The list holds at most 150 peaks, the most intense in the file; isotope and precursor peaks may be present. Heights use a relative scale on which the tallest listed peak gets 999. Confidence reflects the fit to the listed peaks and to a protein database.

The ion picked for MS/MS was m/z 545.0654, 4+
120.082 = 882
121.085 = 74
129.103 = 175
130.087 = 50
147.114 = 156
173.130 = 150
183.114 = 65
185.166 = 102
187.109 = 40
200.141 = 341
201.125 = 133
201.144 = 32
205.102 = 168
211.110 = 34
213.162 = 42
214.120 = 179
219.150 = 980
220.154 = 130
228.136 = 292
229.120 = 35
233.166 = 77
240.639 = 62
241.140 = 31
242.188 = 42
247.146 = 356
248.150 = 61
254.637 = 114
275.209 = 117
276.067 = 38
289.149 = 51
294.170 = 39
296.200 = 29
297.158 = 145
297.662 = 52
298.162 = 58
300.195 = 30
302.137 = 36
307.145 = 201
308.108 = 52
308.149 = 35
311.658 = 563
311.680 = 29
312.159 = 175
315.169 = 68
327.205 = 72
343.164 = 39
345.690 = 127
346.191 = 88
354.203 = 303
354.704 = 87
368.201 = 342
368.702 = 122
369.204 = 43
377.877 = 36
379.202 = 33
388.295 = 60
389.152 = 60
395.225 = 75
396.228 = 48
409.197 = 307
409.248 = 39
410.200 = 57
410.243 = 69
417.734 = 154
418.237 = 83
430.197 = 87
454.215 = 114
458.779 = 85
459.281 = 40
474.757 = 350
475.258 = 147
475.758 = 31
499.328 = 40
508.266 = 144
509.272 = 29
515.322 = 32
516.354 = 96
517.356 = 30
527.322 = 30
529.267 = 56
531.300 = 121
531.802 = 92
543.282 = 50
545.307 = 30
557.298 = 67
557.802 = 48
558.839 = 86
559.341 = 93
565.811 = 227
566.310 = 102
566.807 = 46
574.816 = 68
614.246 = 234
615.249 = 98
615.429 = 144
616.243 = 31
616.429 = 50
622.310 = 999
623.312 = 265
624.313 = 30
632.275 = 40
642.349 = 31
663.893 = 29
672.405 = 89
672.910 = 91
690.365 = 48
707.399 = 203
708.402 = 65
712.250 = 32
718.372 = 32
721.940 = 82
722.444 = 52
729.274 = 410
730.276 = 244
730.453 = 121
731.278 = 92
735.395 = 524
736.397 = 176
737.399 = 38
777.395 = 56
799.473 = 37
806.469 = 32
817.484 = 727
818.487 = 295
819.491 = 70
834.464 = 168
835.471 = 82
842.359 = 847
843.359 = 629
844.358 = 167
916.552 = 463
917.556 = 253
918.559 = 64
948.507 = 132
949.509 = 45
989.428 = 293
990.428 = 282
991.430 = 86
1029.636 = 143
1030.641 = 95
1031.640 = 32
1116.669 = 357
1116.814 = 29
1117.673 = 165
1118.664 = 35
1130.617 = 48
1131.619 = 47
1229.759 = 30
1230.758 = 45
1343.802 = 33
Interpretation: RHDVNIVNLSLVSDVQIKK
Reliability: confident
Other possibilities: none
Modified residues: none
Formula: C95H165N29O29
Monoisotopic mass: 2176.2328 Da
Precursor error: -0.1 ppm
Matched intensity: 61%
Bond coverage: 17 of 18
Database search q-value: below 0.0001
From protein: Protein LSM12 homolog A-like (LOC113491639, A0A7E5V8A1)
Position in protein: 52-70
Organism: Trichoplusia ni
Precursor neutral mass: 2176.232 Da
Residues the ladder does not order: R1-H2
Peaks accounted for: 147.114 -> y1 | 275.209 -> y2 | 388.295 -> y3 | 516.354 -> y4 | 615.429 -> y5 | 730.453 -> y6 | 817.484 -> y7 | 409.248 -> y7 2+ | 916.552 -> y8 | 458.779 -> y8 2+ | 1029.636 -> y9 | 515.322 -> y9 2+ | 1116.669 -> y10 | 558.839 -> y10 2+ | 1229.759 -> y11 | 1343.802 -> y12 | 672.405 -> y12 2+ | 721.940 -> y13 2+ | 294.170 -> b2 | 409.197 -> b3 | 205.102 -> b3 2+ | 508.266 -> b4 | 254.637 -> b4 2+ | 622.310 -> b5 | 311.658 -> b5 2+ | 735.395 -> b6 | 368.201 -> b6 2+ | 834.464 -> b7 | 417.734 -> b7 2+ | 948.507 -> b8 | 474.757 -> b8 2+ | 531.300 -> b9 2+ | 574.816 -> b10 2+ | 129.103 -> y1-H2O | 130.087 -> y1-NH3 | 499.328 -> y4-NH3 | 799.473 -> y7-H2O | 663.893 -> y12-NH3 2+ | 718.372 -> b6-NH3 | 1130.617 -> b10-H2O | 565.811 -> b10-H2O 2+ | 707.399 -> a6 | 806.469 -> a7 | 173.130 -> int(LS-CO) | 183.114 -> int(LS-H2O) | 185.166 -> int(IV-CO) | 187.109 -> int(VS) | 200.141 -> int(NI-CO) | 201.125 -> int(LS) | 213.162 -> int(IV) | 214.120 -> int(VN) | 228.136 -> int(NI) | 242.188 -> int(IK) | 297.158 -> int(NLS-H2O) | 300.195 -> int(SLV) | 302.137 -> int(VSD) | 315.169 -> int(NLS) | 327.205 -> int(VNI) | 343.164 -> int(DVQ) | 430.197 -> int(SDVQ) | 201.144 -> int(NI-CO) isotope | 298.162 -> int(NLS-H2O) isotope | 312.159 -> b5 2+ isotope | 368.702 -> b6 2+ isotope | 369.204 -> b6 2+ 2nd isotope | 410.200 -> b3 isotope | 418.237 -> b7 2+ isotope | 459.281 -> y8 2+ isotope | 475.258 -> b8 2+ isotope | 475.758 -> b8 2+ 2nd isotope | 509.272 -> b4 isotope | 517.356 -> y4 isotope | 531.802 -> b9 2+ isotope | 559.341 -> y10 2+ isotope | 566.310 -> b10-H2O 2+ isotope | 566.807 -> b10-H2O 2+ 2nd isotope | 616.429 -> y5 isotope | 623.312 -> b5 isotope | 624.313 -> b5 2nd isotope | 672.910 -> y12 2+ isotope | 708.402 -> a6 isotope | 722.444 -> y13 2+ isotope | 736.397 -> b6 isotope | 737.399 -> b6 2nd isotope | 818.487 -> y7 isotope | 819.491 -> y7 2nd isotope | 835.471 -> b7 isotope | 917.556 -> y8 isotope | 918.559 -> y8 2nd isotope | 949.509 -> b8 isotope | 1030.641 -> y9 isotope | 1031.640 -> y9 2nd isotope | 1117.673 -> y10 isotope | 1131.619 -> b10-H2O isotope | 1230.758 -> y11 isotope

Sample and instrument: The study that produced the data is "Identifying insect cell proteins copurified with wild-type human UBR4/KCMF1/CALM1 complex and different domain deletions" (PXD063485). The biological material was derived from Trichoplusia ni. Sample details: strain: High Five cells; material: purified recombinant human UBR4/KCMF1/CALM1 complex with copurified insect proteins; extract: HisTrap affinity and size-exclusion purification. The digestion used trypsin. For these measurements the instrument was Orbitrap Exploris 480 and fragmentation was done by HCD.